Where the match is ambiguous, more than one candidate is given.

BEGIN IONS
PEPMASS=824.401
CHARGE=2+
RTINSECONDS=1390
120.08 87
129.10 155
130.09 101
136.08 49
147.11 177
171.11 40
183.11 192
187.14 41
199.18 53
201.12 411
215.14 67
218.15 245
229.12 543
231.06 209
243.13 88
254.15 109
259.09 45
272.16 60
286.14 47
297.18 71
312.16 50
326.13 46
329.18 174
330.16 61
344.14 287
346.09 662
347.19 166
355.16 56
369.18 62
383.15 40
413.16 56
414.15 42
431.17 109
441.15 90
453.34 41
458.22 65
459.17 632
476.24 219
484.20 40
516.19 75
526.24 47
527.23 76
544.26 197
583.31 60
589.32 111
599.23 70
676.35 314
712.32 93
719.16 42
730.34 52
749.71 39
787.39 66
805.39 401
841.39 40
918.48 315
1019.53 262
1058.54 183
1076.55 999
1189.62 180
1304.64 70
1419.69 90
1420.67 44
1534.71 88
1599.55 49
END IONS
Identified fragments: 129.10: y1-H2O; 130.09: y1-NH3; 147.11: y1; 171.11: internal LG; 187.14: internal TI-CO; 201.12: a2; 215.14: internal TI; 218.15: y2; 229.12: b2; 231.06: internal DD; 243.13: internal IE; 254.15: internal LGT-H2O; 259.09: internal EE; 272.16: internal LGT; 286.14: internal DLG; 326.13: b3-H2O; 329.18: y3-H2O; 344.14: b3; 346.09: internal DDD; 347.19: y3; 431.17: a4; 458.22: y4-H2O; 459.17: b4; 476.24: y4; 589.32: y5; 676.35: y6; 787.39: y7-H2O; 805.39: y7; 918.48: y8; 1019.53: y9; 1058.54: y10-H2O; 1076.55: y10; 1189.62: y11; 1419.69: y13; 1534.71: y14
Hits:
1. IDDDLGTIESLEEAK: 99%
Modified residues: none; Formula: C69H114N16O30; Share of listed intensity explained: 80%; Organism: Pteropus alecto; Observed mass: 1646.787 Da

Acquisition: Organism(s): Pteropus alecto. Sample conditions: strain: PaKi (bat kidney cell line); material: cell lysate immunoprecipitate; treatment: Sindbis virus (SINV-GFP) infection; dose: MOI 0.5; time: 24 h post infection; extract: J2 anti-dsRNA antibody pull-down. Proteins were proteolysed with trypsin. Spectra were acquired by HCD fragmentation; the instrument was Q Exactive HF.